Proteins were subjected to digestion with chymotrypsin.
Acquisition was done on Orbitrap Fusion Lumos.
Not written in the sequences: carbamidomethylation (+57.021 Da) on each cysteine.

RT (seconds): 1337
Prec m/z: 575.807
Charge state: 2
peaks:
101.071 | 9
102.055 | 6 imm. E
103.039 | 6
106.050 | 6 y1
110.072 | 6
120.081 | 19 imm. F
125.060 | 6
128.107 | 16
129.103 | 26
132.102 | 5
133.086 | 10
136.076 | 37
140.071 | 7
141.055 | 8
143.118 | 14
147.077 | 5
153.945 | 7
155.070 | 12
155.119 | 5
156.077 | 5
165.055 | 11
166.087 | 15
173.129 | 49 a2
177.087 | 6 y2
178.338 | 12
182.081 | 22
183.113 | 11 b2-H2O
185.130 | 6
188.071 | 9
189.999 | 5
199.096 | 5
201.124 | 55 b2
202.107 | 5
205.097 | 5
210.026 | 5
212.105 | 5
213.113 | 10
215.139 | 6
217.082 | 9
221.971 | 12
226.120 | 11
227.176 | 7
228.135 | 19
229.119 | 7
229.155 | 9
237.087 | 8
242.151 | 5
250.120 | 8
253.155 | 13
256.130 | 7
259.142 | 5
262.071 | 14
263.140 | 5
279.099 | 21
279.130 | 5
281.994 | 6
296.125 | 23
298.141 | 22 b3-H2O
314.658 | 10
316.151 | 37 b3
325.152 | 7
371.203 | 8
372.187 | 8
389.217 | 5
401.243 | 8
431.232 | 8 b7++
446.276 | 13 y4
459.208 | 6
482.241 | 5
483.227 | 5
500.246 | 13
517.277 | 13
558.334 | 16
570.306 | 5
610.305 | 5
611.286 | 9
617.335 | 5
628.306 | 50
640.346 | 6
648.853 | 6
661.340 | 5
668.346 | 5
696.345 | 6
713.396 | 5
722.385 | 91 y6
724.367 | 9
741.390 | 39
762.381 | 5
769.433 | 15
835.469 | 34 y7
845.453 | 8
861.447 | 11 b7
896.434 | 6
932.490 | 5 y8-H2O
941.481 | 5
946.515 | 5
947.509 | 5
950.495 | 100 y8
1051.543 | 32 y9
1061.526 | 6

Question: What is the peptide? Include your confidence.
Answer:
1. VTDIFERIAS 0.99

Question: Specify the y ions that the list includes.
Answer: y1, y2, y4, y6, y7, y8 and y9.